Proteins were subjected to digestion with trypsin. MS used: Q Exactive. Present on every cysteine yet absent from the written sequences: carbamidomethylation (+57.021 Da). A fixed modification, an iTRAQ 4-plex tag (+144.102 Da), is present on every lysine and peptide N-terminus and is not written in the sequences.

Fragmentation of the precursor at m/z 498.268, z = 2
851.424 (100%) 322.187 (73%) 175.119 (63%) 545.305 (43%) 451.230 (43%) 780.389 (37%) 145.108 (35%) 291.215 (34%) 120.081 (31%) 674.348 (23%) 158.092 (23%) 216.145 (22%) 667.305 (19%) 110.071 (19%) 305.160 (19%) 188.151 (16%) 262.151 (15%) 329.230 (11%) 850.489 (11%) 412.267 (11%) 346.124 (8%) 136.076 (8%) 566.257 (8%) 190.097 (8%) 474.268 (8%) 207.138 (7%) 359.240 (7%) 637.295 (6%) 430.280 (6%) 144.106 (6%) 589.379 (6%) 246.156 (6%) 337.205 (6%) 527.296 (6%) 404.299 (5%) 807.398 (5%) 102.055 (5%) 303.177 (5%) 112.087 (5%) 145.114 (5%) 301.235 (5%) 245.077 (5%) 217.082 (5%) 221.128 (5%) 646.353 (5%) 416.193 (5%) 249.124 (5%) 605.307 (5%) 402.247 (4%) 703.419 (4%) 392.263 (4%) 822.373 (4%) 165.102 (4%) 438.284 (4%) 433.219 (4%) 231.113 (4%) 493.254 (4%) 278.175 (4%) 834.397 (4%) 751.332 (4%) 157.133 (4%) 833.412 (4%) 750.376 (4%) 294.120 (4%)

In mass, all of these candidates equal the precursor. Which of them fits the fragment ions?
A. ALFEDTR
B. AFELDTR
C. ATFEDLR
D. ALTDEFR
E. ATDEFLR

D. How many b and y ions match? 5 for A, 3 for B, 3 for C, 11 for D and 3 for E.

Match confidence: firm
Fragment assignments: y2 322.187 | y1 175.119 | b4 545.305 | y3 451.230 | y6 780.389 | cleaved tag 145.108 | imm. F 120.081 | b5 674.348 | y1-NH3 158.092 | b1 216.145 | y5 667.305 | y2-NH3 305.160 | a1 188.151 | b2 329.230 | b3-H2O 412.267 | int. TDE 346.124 | y4 566.257 | b3 430.280 | b4-H2O 527.296 | imm. E 102.055 | imm. R-NH3 112.087 | a2 301.235 | int. DE 245.077 | int. TD 217.082 | a5 646.353 | y3-H2O 433.219